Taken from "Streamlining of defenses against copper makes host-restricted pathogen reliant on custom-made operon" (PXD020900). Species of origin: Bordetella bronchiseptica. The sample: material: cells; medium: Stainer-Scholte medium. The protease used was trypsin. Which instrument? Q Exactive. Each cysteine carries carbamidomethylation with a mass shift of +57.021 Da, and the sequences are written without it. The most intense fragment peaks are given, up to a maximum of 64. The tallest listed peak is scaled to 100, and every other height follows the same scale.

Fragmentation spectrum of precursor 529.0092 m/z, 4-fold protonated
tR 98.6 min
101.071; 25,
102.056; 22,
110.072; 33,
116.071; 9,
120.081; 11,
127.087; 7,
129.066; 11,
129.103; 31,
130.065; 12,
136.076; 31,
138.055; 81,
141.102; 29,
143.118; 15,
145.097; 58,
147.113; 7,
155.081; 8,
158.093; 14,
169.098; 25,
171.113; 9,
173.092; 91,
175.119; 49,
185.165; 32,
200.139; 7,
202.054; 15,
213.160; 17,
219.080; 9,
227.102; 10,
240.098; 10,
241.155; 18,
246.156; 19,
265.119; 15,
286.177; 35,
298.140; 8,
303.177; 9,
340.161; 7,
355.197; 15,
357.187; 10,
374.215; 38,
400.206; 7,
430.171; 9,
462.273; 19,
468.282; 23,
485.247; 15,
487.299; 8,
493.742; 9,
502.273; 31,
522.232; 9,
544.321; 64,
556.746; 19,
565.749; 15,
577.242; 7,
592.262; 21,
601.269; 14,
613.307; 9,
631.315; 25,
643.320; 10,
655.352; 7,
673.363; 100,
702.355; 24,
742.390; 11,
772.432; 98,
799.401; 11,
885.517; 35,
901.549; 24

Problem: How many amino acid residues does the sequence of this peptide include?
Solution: Residue count: 18.

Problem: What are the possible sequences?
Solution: {"YEHFIHTDSALPAEQQAR": "secure, 99%"}

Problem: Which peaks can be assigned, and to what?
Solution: 175.119 y1, 374.215 y3, 110.072 imm(H), 136.076 imm(Y), 502.273 y4, 101.071 imm(Q), 631.315 y5, 702.355 y6, 102.056 imm(E), 592.262 b10-18(2+), 246.156 y2, 556.746 b9-18(2+), 265.119 a2, 485.247 y4-17, 565.749 b9(2+), 601.269 b10(2+), 158.093 y1-17, 799.401 y7, 120.081 imm(F), 357.187 y3-17, 430.171 b3, 522.232 b8(2+), 613.307 y5-18, 298.140 internal PAE, 577.242 b4, 400.206 y7(2+)
Probably co-isolated: TAIVEGLAQR, 2+, precursor 529.30. Ions: 173.092 b2, 286.177 b3, 303.177 y2, 487.299 y4, 544.321 y5, 673.363 y6, 772.432 y7, 885.517 y8